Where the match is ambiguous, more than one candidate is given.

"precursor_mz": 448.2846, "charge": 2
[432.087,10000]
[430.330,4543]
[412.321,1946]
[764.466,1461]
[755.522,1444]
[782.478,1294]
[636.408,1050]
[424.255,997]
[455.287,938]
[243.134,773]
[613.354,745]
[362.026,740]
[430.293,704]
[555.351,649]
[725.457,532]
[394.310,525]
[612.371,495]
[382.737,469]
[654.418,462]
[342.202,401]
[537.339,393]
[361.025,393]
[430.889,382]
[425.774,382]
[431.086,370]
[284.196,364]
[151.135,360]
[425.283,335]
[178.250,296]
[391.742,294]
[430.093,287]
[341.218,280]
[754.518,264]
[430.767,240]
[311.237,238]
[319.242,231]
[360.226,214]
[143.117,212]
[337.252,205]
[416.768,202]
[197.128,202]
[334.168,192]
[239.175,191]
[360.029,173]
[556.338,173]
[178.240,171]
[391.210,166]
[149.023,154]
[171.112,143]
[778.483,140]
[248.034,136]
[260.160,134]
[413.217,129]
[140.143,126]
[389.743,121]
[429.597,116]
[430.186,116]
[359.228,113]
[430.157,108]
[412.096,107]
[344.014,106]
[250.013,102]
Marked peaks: 143.117 is a2 | 171.112 is b2 | 284.196 is b3 | 341.218 is b4 | 342.202 is y3-NH3 | 359.228 is y3 | 537.339 is b6 | 555.351 is y5 | 612.371 is y6 | 725.457 is y7 | 764.466 is b8 | 782.478 is y8
Call: IGIGPVLNI
Assignment confidence: high, 99%
PTMs: none
Formula: C42H74N10O11
Calculated mass: 894.5539 Da
Precursor mass error: +0.9 ppm
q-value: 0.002
Measured neutral mass: 894.555 Da
Stretches of unproven order: P5-V6, L7-N8

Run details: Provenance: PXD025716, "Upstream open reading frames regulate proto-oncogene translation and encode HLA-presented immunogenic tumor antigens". Sample species: Homo sapiens. Sample conditions: material: CD34-enriched hematopoietic progenitor cells from mobilized blood; clinical group: benign (no hematological malignancy); extract: HLA class I peptides (W6/32 immunoaffinity); method: nano-LC-MS/MS, Orbitrap Fusion Lumos, CID, positive. Undigested sample; no protease applied. Ions fragmented via CID.